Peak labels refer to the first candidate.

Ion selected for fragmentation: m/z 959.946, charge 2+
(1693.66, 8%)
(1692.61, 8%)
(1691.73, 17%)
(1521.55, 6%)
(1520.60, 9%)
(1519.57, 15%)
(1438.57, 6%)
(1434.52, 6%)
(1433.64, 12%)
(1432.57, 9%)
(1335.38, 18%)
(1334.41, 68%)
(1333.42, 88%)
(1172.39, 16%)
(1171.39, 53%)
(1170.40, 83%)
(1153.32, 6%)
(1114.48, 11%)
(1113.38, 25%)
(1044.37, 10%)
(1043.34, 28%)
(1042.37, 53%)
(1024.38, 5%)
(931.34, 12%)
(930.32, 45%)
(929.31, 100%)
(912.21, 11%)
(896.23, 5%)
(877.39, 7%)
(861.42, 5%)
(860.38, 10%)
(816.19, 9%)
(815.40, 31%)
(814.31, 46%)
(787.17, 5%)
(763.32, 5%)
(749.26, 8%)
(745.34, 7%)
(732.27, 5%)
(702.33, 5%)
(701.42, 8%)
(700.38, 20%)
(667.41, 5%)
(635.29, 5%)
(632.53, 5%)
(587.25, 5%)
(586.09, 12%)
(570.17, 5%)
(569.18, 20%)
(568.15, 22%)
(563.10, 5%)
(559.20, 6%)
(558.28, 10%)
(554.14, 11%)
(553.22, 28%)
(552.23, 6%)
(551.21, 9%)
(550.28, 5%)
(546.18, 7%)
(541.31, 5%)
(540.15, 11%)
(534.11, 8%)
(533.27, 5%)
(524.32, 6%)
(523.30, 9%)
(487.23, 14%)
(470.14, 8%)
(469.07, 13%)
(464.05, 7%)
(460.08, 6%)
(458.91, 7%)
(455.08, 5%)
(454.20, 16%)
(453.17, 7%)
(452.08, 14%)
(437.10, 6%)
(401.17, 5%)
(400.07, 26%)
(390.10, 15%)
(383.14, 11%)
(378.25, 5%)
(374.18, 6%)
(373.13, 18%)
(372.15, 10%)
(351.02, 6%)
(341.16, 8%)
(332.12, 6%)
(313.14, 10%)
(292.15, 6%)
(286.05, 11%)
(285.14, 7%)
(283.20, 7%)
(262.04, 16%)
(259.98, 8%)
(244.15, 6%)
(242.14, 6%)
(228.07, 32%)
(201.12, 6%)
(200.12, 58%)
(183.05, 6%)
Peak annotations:
mz,ion
200.12,a2
228.07,b2
262.04,y2
285.14,b3
372.15,a4 or y3-H2O
373.13,y3-NH3
374.18,y3-NH3 iso1
383.14,b4-NH3
390.10,y3
400.07,b4
401.17,b4 iso1
469.07,b5-H2O
487.23,b5
553.22,y4
554.14,y4 iso1
558.28,a6
568.15,b6-H2O
586.09,b6 or y10^2
667.41,y11^2
700.38,y5
701.42,y5 iso1
732.27,b7-NH3
749.26,b7
814.31,y6
815.40,y6 iso1
860.38,b9-NH3
861.42,b9-NH3 iso1
877.39,b9
912.21,y7-NH3
929.31,y7
930.32,y7 iso1
1024.38,y8-H2O
1042.37,y8
1043.34,y8 iso1
1113.38,y9
1114.48,y9 iso1
1170.40,y10
1171.39,y10 iso1
1333.42,y11
1334.41,y11 iso1
1432.57,y12
1519.57,y13
1520.60,y13 iso1
1691.73,y15
1692.61,y15 iso1
Proposed peptide: NLGDSVYGAIDNFYQDK
Reliability: 0.99
Molecular formula: C85H123N21O30 | Monoisotopic mass: 1917.8745 Da | Backbone bonds with an ion: 14 of 16 | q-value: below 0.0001 | Source protein: Basic membrane protein (HMPREF0389_01008, D6GQN3) | Location: 284-300 | Species: Filifactor alocis | Precursor neutral mass: 1917.877 Da

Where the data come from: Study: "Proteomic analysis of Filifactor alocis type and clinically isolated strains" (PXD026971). Derived from Filifactor alocis. The study compares the whole proteomes of a Filifactor alocis reference strain and nine clinical oral isolates by label-free quantification, in triplicate cultures per strain. Strains carrying the RTX toxin gene ftxA are compared with strains lacking it. Conditions of this sample: material: cells; medium: fastidious anaerobe agar; time: 3 days; extract: tryptic digest (PreOmics iST). Digestion: trypsin. The measurements used Orbitrap Fusion as the mass spectrometer and HCD for fragmentation. Fragments were measured at unit resolution, so match them within 0.5 m/z.